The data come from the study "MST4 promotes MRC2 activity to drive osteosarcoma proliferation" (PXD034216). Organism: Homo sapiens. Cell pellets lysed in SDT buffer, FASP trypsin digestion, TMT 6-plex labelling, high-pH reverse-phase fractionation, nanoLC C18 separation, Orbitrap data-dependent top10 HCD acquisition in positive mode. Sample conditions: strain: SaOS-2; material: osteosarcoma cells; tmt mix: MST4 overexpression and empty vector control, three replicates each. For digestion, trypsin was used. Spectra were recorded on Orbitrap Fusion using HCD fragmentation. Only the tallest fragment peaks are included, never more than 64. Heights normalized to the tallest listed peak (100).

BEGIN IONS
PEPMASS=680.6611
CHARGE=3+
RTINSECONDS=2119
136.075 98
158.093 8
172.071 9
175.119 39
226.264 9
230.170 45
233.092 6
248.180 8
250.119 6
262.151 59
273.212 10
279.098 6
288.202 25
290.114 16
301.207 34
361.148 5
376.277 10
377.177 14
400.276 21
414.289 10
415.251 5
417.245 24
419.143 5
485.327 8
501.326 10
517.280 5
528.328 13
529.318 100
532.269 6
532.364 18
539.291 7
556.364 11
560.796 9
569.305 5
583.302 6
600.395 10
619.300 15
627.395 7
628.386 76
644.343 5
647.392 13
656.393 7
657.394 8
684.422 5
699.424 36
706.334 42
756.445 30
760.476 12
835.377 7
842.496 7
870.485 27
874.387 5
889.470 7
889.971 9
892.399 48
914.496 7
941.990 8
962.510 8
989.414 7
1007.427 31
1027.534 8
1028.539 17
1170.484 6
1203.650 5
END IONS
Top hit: [+229.1629]-AVEVAGNYDGESSDELR, probability 99%
Chemical formula: C82[13C]4H135N22[15N]O34; Calculated mass: 2038.9646 Da; Share of listed intensity explained: 69%; Backbone bonds with an ion: 16 of 16; Observed mass: 2038.961 Da
Fragment ions: [(136.075, "imm Y"), (158.093, "y1-17"), (172.071, "internal GN"), (175.119, "y1"), (230.170, "cleaved tag"), (273.212, "a1"), (279.098, "internal YD"), (288.202, "y2"), (301.207, "b1"), (400.276, "b2"), (417.245, "y3"), (419.143, "internal ESSD"), (501.326, "a3"), (529.318, "b3"), (532.269, "y4"), (600.395, "a4"), (619.300, "y5"), (628.386, "b4"), (699.424, "b5"), (706.334, "y6"), (756.445, "b6"), (835.377, "y7"), (842.496, "a7"), (870.485, "b7"), (874.387, "y8-18"), (892.399, "y8"), (989.414, "y9-18"), (1007.427, "y9"), (1170.484, "y10")]